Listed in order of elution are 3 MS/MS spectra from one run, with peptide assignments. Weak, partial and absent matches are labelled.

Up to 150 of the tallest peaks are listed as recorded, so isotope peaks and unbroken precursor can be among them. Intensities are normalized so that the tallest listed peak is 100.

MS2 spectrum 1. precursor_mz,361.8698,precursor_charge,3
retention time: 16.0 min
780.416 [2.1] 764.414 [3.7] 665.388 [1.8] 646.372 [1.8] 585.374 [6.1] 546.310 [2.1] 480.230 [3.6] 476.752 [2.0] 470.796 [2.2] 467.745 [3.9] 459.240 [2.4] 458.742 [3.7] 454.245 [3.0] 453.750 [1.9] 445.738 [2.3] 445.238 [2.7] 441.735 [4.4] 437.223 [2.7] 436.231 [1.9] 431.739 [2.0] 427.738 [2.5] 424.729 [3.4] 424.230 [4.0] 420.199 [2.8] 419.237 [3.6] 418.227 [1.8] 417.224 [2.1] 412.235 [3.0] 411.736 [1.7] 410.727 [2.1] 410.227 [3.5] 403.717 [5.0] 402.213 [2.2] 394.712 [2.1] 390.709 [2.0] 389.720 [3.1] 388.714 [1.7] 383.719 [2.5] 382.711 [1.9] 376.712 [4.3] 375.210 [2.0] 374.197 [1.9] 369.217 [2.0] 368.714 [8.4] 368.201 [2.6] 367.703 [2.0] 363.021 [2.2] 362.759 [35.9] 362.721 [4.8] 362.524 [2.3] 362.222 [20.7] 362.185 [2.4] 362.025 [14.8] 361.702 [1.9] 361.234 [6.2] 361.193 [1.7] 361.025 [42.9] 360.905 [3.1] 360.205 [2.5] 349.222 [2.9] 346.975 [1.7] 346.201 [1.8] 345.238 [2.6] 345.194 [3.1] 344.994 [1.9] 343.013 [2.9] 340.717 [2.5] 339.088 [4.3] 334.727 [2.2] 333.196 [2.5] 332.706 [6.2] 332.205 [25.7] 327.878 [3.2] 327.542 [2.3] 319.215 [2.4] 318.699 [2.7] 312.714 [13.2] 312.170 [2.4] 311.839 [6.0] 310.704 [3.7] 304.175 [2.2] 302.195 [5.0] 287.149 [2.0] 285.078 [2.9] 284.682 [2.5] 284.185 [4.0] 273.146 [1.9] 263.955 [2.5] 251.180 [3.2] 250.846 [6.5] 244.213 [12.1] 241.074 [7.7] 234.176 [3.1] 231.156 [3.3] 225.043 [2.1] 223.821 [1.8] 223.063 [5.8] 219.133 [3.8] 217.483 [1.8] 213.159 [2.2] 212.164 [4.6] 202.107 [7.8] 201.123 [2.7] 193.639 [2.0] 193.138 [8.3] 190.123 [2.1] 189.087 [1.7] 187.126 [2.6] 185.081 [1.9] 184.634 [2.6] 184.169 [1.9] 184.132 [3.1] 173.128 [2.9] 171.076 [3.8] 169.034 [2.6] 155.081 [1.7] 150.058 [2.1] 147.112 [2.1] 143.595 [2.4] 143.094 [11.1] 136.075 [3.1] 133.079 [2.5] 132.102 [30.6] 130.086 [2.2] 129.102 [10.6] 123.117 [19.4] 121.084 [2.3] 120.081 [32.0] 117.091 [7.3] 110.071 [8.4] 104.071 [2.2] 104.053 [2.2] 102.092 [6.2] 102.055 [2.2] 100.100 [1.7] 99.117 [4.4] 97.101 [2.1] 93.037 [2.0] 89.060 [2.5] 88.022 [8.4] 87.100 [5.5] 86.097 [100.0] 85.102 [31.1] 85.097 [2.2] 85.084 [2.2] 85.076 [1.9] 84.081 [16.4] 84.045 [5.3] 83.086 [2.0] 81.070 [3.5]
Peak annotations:
132.102	y1
219.133	y2
780.416	y7
390.709	y7++
304.175	b2
546.310	b4
764.414	b6
382.711	b6++
476.752	b8++
201.123	y2-H2O
287.149	b2-NH3
374.197	b6-NH3++
424.230	b7-H2O++
467.745	b8-H2O++
84.081	imm(K-NH3)
86.097	imm(L/I)
120.081	imm(F)
85.084	imm(K-NH3) iso1
87.100	imm(L/I) iso1
121.084	imm(F) iso1
424.729	b7-H2O++ iso1
Peptide candidates:
1. FRKNFATSL, 90%

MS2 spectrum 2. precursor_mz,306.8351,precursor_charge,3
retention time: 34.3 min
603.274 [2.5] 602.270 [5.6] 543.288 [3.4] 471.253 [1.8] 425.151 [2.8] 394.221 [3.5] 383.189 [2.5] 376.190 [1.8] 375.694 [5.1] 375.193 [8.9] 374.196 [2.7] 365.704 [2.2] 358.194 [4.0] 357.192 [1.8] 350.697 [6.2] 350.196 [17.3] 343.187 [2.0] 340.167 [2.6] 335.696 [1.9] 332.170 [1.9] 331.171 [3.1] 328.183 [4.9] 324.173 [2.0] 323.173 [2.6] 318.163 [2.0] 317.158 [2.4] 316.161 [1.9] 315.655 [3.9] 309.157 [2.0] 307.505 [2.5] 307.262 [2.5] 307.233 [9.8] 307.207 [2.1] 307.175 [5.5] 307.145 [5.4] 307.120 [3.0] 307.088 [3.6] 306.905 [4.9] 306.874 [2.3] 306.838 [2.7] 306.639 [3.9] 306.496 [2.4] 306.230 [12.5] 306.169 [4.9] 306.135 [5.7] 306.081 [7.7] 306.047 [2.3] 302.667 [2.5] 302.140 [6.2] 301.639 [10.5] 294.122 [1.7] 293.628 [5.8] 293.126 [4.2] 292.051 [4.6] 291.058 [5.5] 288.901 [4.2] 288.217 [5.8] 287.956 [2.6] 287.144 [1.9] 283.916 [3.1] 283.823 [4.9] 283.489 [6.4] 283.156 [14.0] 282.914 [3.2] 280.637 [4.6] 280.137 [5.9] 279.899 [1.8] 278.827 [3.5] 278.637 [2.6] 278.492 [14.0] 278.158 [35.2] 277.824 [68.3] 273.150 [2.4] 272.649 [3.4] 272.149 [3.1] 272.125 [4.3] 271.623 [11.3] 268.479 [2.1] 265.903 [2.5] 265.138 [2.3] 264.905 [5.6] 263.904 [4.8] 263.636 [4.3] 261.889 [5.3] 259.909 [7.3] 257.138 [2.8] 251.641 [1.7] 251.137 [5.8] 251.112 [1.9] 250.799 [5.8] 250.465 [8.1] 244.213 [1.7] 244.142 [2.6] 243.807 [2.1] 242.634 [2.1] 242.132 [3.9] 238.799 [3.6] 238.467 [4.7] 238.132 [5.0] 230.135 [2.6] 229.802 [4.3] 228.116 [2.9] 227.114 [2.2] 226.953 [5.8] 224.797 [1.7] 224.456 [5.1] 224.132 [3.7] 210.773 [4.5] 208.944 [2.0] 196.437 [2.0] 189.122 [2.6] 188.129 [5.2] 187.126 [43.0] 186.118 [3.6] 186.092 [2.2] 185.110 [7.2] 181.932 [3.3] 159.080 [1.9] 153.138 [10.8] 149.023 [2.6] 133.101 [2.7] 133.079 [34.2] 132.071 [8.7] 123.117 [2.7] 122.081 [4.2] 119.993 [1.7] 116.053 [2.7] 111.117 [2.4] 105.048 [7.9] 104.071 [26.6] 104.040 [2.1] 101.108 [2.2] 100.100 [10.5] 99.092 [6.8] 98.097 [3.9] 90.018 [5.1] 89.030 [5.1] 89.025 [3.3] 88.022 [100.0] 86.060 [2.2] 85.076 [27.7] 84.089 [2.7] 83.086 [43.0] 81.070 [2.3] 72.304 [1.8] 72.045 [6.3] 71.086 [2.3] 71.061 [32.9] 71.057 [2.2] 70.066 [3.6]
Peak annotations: none
Peptide candidates: none found

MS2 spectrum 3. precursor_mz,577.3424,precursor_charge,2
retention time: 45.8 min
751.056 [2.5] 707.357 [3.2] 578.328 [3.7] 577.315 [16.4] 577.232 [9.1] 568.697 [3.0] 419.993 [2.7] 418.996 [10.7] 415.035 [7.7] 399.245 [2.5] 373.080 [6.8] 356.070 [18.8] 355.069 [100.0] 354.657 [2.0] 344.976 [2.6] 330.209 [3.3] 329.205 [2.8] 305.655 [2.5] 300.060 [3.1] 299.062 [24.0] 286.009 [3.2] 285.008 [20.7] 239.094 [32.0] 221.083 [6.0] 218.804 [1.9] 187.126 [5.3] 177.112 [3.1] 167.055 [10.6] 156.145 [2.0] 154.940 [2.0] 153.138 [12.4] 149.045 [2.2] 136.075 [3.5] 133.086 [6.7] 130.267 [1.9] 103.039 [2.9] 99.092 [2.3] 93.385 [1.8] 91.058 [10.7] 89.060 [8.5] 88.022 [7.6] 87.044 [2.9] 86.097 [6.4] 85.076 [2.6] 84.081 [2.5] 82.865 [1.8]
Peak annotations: none
Peptide candidates: no confident match

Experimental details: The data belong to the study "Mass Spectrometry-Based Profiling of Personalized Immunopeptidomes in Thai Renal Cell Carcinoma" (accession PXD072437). Material from Homo sapiens was analysed. Immunopeptidomes of renal cell carcinoma tumours from 13 patients were profiled to find tumour-specific HLA class I ligands and neoantigens. Patient exome sequencing gave personalised protein databases. Peptides were identified by database search and de novo sequencing, and each tumour's peptides were fractionated and run as a fraction series. Tissue pulverised and lysed; HLA class I complexes immunopurified with W6/32 antibody on Protein G; peptides eluted in 10% acetic acid; offline RP-HPLC into 11 pooled fractions; nano LC-MS/MS on Q Exactive, label-free. Recorded for this sample: material: kidney tumour tissue; clinical group: renal cell carcinoma; extract: HLA class I immunopeptides (W6/32 immunoprecipitation); fraction: 3. Sample preparation did not include digestion with a protease. Measurements were performed with Q Exactive HF as the instrument.